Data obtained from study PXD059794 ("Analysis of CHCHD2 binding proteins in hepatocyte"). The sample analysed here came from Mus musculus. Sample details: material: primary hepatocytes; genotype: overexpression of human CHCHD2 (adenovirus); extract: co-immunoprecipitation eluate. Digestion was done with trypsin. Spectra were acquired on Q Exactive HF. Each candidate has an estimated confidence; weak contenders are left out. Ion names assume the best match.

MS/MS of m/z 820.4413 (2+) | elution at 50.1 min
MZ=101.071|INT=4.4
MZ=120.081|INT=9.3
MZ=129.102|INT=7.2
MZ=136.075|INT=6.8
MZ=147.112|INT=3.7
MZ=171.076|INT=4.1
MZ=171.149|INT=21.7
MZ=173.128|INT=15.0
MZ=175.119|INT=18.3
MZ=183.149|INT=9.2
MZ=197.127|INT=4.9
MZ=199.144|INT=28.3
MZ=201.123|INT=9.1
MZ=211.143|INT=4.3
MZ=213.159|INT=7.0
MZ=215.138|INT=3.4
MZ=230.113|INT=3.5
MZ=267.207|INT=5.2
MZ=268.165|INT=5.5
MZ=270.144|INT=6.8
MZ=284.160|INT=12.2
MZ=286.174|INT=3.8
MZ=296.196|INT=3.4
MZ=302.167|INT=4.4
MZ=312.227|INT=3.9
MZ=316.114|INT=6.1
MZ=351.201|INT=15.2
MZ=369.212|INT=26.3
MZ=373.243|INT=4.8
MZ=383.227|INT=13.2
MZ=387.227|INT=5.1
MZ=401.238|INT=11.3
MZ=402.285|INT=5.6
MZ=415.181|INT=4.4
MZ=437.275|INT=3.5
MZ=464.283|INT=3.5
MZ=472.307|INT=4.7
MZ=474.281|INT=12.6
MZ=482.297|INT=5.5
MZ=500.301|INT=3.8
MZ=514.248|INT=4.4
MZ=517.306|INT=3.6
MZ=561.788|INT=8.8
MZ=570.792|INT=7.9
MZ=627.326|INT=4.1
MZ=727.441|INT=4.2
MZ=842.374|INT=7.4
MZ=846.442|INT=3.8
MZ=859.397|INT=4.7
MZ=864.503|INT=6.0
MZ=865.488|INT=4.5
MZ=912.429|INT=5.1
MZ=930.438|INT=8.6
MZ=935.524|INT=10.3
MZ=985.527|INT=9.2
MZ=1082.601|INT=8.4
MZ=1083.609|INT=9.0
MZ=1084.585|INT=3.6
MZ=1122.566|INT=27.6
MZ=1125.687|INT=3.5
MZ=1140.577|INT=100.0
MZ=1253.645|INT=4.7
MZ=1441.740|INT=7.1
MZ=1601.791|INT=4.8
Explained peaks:
  120.081 imm(F)
  173.128 a2
  175.119 y1
  201.123 b2
  402.285 y3
  517.306 y4
  864.503 y7
  935.524 y8
  1082.601 y9
  1083.609 y9 iso1
Suggested sequence: SLNDKFASFIDKVR [90%]
PTMs: none | Chemical formula: C74H118N20O22 | Intensity explained: 16% | Bonds covered: 7 of 13 | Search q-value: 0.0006 | Protein: Keratin, type II cytoskeletal 1 (Krt1, P04104) | Protein positions: 194-207 | Protein's organism: Mus musculus | Order not fixed by the main ion series: S1-L2, N3-K5, S8-I10, K12-V13